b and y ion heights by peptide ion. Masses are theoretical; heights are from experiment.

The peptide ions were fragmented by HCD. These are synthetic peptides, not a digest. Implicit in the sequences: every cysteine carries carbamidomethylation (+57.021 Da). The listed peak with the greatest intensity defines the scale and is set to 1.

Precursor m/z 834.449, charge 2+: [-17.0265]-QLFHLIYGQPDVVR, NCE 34
(175.119 0.15) (y1),
(274.187 0.04) (y2),
(373.256 0.23) (y3),
(509.251 1.00) (b4),
(585.336 0.19) (y5),
(622.335 0.55) (b5),
(648.857 0.09) (y11 2+),
(713.394 0.05) (y6),
(735.419 0.23) (b6),
(770.416 0.37) (y7),
(898.482 0.05) (b7),
(933.479 0.73) (y8),
(955.504 0.02) (b8),
(1046.563 0.68) (y9),
(1083.562 0.04) (b9),
(1159.647 0.40) (y10),
(1295.642 0.02) (b11),
(1296.706 0.04) (y11)

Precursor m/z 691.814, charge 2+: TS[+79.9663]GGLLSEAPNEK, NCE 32
(147.113 0.05) (y1),
(269.053 0.03) (b2),
(276.155 0.05) (y2),
(383.096 0.06) (b4),
(390.198 0.05) (y3),
(487.251 0.68) (y4),
(558.288 0.40) (y5),
(687.331 0.21) (y6),
(774.363 1.00) (y7),
(887.447 0.68) (y8),
(1000.531 0.07) (y9),
(1057.552 0.08) (y10),
(1114.574 0.04) (y11)

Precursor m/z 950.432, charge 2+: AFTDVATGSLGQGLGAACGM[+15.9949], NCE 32
(166.053 0.42) (y1),
(219.113 0.21) (b2),
(223.075 0.78) (y2),
(320.160 0.06) (b3),
(383.105 1.00) (y3),
(435.187 0.25) (b4),
(454.142 0.42) (y4),
(525.180 0.09) (y5),
(534.256 0.15) (b5),
(582.201 0.36) (y6),
(605.293 0.13) (b6),
(695.285 0.09) (y7),
(706.341 0.10) (b7),
(752.307 0.29) (y8),
(763.362 0.05) (b8),
(850.394 0.07) (b9),
(880.365 0.04) (y9),
(937.387 0.09) (y10),
(1020.500 0.02) (b11),
(1050.471 0.04) (y11),
(1148.558 0.02) (b12),
(1194.524 0.04) (y13),
(1205.580 0.03) (b13),
(1318.664 0.02) (b14),
(1366.609 0.02) (y15)

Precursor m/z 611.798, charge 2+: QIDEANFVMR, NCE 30
(175.119 0.15) (y1),
(242.150 0.09) (b2),
(306.159 0.20) (y2),
(405.228 0.21) (y3),
(552.296 0.20) (y4),
(666.339 0.43) (y5),
(737.376 0.50) (y6),
(866.419 0.25) (y7),
(981.446 1.00) (y8),
(1094.530 0.07) (y9)

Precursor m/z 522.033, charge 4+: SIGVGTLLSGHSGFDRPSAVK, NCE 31
(147.113 0.14) (y1),
(201.123 0.48) (b2),
(246.181 0.04) (y2),
(258.145 0.26) (b3),
(317.218 0.01) (y3),
(357.213 0.03) (b4),
(400.876 0.01) (y11 3+),
(448.893 0.04) (y13 3+),
(486.588 0.08) (y14 3+),
(488.764 0.01) (y9 2+),
(501.303 0.05) (y5),
(524.283 0.08) (y15 3+),
(532.280 0.07) (y10 2+),
(557.965 0.07) (y16 3+),
(576.972 0.27) (y17 3+),
(600.810 0.19) (y11 2+),
(609.995 0.04) (y18 3+),
(629.002 0.12) (y19 3+),
(629.320 0.42) (y12 2+),
(657.404 0.09) (y6),
(672.836 1.00) (y13 2+),
(729.378 0.92) (y14 2+),
(772.431 0.03) (y7),
(785.920 0.47) (y15 2+),
(792.910 0.03) (b16 2+),
(836.444 0.11) (y16 2+),
(864.955 0.77) (y17 2+),
(919.500 0.02) (y8),
(976.521 0.08) (y9),
(1063.553 0.12) (y10),
(1200.612 0.02) (y11),
(1257.633 0.02) (y12),
(1344.666 0.03) (y13)

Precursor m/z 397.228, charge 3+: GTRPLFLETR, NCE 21
(159.076 0.01) (b2),
(175.119 0.04) (y1),
(259.650 0.23) (y4 2+),
(263.161 0.04) (b5 2+),
(276.167 0.34) (y2),
(315.178 0.06) (b3),
(333.184 0.07) (y5 2+),
(336.695 0.25) (b6 2+),
(393.237 0.16) (b7 2+),
(405.209 1.00) (y3),
(457.758 0.02) (b8 2+),
(516.303 0.09) (y8 2+),
(518.293 0.86) (y4),
(525.314 0.65) (b5),
(665.362 0.14) (y5),
(672.383 0.81) (b6),
(785.467 0.06) (b7)

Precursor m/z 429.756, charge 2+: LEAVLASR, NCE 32
(175.119 0.12) (y1),
(243.134 0.47) (b2),
(262.151 0.04) (y2),
(314.171 0.19) (b3),
(333.188 0.15) (y3),
(413.239 0.02) (b4),
(446.272 0.39) (y4),
(545.341 0.23) (y5),
(616.378 1.00) (y6),
(745.420 0.29) (y7)

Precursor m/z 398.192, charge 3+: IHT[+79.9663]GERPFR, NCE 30
(175.119 0.29) (y1),
(210.124 0.08) (y3 2+),
(251.150 0.69) (b2),
(288.174 0.22) (y4 2+),
(352.696 0.06) (y5 2+),
(381.206 1.00) (y6 2+),
(387.668 0.04) (b6 2+),
(419.240 0.71) (y3),
(471.713 0.06) (y7 2+),
(540.243 0.12) (y8 2+),
(575.341 0.04) (y4),
(761.405 0.06) (y6)

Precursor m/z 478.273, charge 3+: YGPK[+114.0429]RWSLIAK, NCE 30
(147.113 0.28) (y1),
(218.150 0.26) (y2),
(221.092 0.17) (b2),
(331.234 0.06) (y3),
(358.696 0.01) (b5 2+),
(437.269 0.03) (y7 2+),
(444.318 0.02) (y4),
(451.735 0.01) (b6 2+),
(495.251 0.05) (b7 2+),
(531.350 0.03) (y5),
(551.793 0.17) (b8 2+),
(558.338 0.03) (y8 2+),
(606.864 0.73) (y9 2+),
(608.335 0.08) (b9 2+),
(635.375 1.00) (y10 2+),
(643.854 0.04) (b10 2+),
(717.429 0.03) (y6),
(1102.579 0.04) (b8)